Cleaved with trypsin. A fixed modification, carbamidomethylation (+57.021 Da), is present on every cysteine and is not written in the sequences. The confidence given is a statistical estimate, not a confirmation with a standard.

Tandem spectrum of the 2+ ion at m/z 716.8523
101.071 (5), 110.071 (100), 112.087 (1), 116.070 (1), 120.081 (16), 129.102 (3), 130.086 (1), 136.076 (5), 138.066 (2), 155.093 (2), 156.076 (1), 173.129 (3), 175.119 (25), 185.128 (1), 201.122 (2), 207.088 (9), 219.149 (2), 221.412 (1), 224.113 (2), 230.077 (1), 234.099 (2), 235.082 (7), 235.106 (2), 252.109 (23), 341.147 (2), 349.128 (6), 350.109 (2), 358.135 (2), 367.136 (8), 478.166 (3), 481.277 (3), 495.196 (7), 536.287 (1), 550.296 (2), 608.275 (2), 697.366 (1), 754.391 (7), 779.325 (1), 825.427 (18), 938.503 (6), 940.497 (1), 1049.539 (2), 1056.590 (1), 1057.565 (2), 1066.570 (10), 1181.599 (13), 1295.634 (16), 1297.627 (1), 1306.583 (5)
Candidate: HNDQIAGFFIDR [99%]
Chemical formula: C64H93N19O19; Precursor error: +0.4 ppm; Bond coverage: 9 of 11; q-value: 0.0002; Source protein: Chemotaxis protein CheW (cheW, O25152); Observed mass: 1431.690 Da; Stretches of unproven order: F9-D11
Peak labels: y1 (175.12), y4 (550.30), y5 (697.37), y6 (754.39), y7 (825.43), y8 (938.50), y9 (1066.57), y10 (1181.60), y11 (1295.63), b2 (252.11), b3 (367.14), b4 (495.20), b5 (608.28), y9-NH3 (1049.54), b2-H2O (234.10), b2-NH3 (235.08), b3-H2O (349.13), b3-NH3 (350.11), b4-NH3 (478.17), a2 (224.11), internal-IA (185.13), internal-ND (230.08), internal-NDQ (358.14), imm(Q) (101.07), imm(H) (110.07), imm(R-NH3) (112.09), imm(F) (120.08)